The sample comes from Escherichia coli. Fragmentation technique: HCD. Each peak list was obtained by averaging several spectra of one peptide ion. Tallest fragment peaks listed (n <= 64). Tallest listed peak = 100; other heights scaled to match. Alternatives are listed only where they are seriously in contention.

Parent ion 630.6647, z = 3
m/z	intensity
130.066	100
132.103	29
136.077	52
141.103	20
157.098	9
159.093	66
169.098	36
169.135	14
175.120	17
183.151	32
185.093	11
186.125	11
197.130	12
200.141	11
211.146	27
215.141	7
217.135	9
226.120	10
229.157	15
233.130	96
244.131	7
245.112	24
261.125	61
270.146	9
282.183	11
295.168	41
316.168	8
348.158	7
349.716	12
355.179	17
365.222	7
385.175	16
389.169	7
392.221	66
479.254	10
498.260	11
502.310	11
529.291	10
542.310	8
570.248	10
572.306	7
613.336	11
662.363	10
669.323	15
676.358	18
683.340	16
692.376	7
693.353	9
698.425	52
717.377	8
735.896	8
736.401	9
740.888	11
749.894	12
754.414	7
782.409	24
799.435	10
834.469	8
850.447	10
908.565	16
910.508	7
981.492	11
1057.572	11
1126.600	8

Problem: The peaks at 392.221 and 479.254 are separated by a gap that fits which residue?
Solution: That is a gap of 87.033, so it matches serine (S) (residue mass 87.032).

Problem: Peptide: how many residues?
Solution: 17 residues in total.

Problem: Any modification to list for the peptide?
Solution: No, none.

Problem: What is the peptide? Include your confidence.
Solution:
* LPATDGQVKFPAWSPYL (high)

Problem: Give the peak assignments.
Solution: 132.103 [y1] | 295.168 [y2] | 392.221 [y3] | 479.254 [y4] | 211.146 [b2] | 282.183 [b3] | 498.260 [b5] | 683.340 [b7] | 782.409 [b8] | 910.508 [b9] | 1057.572 [b10] | 529.291 [b10^2+] | 613.336 [b12^2+] | 749.894 [b14^2+] | 365.222 [b4-H2O] | 740.888 [b14-H2O^2+] | 183.151 [a2] | 754.414 [a8] | 270.146 [int. PAT] | 316.168 [int. FPA] | 348.158 [int. SPY] | 355.179 [int. PAW] | 385.175 [int. PATD] | 570.248 [int. PATDGQ] | 136.077 [Imm-Y] | 159.093 [Imm-W]

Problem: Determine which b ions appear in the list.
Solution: b2, b3, b5, b7, b8, b9, b10, b12 and b14.

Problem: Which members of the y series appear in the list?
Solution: y1, y2, y3 and y4.

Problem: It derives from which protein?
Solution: Tol-Pal system protein TolB (tolB, P0A855), residues 414 to 430.